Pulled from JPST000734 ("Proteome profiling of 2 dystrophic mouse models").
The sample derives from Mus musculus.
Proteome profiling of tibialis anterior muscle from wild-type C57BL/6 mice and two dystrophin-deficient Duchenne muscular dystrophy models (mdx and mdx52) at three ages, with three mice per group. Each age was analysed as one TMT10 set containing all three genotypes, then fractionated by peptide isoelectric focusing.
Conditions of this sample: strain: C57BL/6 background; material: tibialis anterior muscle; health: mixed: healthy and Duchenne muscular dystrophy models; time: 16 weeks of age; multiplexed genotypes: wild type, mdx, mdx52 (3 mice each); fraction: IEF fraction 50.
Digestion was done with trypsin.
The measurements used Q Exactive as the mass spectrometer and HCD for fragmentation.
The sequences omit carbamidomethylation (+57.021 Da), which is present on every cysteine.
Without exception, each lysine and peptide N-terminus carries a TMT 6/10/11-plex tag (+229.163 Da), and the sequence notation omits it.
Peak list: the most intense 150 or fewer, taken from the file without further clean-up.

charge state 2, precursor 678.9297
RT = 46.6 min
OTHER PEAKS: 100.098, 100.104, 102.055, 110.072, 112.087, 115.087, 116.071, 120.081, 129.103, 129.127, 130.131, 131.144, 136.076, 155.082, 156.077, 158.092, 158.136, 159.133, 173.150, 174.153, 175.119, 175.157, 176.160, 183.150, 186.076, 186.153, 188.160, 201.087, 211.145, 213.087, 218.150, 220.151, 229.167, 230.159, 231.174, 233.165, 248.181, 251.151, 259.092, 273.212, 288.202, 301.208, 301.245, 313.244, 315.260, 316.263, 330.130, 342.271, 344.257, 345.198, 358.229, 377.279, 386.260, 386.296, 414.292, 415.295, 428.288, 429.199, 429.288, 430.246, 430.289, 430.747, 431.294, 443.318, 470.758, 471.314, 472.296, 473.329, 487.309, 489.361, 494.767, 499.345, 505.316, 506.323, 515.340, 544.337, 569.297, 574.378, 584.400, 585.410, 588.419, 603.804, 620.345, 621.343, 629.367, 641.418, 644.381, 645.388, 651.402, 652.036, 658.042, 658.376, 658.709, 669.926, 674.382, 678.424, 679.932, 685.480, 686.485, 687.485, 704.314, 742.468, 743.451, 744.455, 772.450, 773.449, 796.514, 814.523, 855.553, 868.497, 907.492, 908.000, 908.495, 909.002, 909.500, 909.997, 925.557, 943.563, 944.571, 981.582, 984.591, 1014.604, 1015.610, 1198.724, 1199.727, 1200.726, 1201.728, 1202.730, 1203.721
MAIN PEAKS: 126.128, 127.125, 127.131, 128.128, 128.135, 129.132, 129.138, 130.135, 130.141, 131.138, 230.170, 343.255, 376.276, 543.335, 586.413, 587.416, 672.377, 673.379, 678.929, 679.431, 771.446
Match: LAEEVPLK
Confidence: 99%
Chemical formula: C57[13C]8H111N11[15N]2O17 | Calculated mass: 1355.8430 Da | Error: +1.4 ppm | Explained intensity: 81% | Bond coverage: 7 of 7 | Protein match: Insulin-like growth factor 2 mRNA-binding protein 2 (Igf2bp2, Q5SF07) | Stretches of unproven order: none
Explained peaks: 230.170 is whole tag | 130.141 is tag reporter | 586.413 is y3 | 129.132 is tag reporter | 128.128 is tag reporter | 130.135 is tag reporter | 129.138 is tag reporter | 672.377 is b4 | 128.135 is tag reporter | 376.276 is y1 | 127.131 is tag reporter | 678.929 is precursor²⁺ | 131.138 is tag reporter | 679.431 is precursor²⁺ M+1 | 127.125 is tag reporter | 126.128 is tag reporter | 343.255 is b1 | 587.416 is y3 M+1 | 543.335 is b3 | 771.446 is b5 | 673.379 is b4 M+1 | 315.260 is a1 | 414.292 is b2 | 679.932 is precursor²⁺ M+2 | 644.381 is a4 | 772.450 is b5 M+1 | 685.480 is y4 | 231.174 is whole tag M+1 | 377.279 is y1 M+1 | 743.451 is a5 | 489.361 is y2 | 1014.604 is y7 | 686.485 is y4 M+1 | 515.340 is a3 | 344.257 is b1 M+1 | 674.382 is b4 M+2 | 544.337 is b3 M+1 | 645.388 is a4 M+1 | 1015.610 is y7 M+1 | 588.419 is y3 M+2 | 386.296 is a2 | 943.563 is y6 | 316.263 is a1 M+1 | 814.523 is y5 | 669.926 is precursor-H2O²⁺ | 183.150 is internal PL-CO | 773.449 is b5 M+2 | 415.295 is b2 M+1 | 201.087 is internal AE | 744.455 is a5 M+1 | 868.497 is b6 | 981.582 is b7 | 102.055 is imm(E) | 330.130 is internal AEE | 131.144 is tag reporter | 130.131 is tag reporter | 796.514 is y5-H2O | 129.127 is tag reporter | 211.145 is internal PL | 944.571 is y6 M+1 | 429.199 is internal AEEV | 259.092 is internal EE | 925.557 is y6-H2O | 687.485 is y4 M+2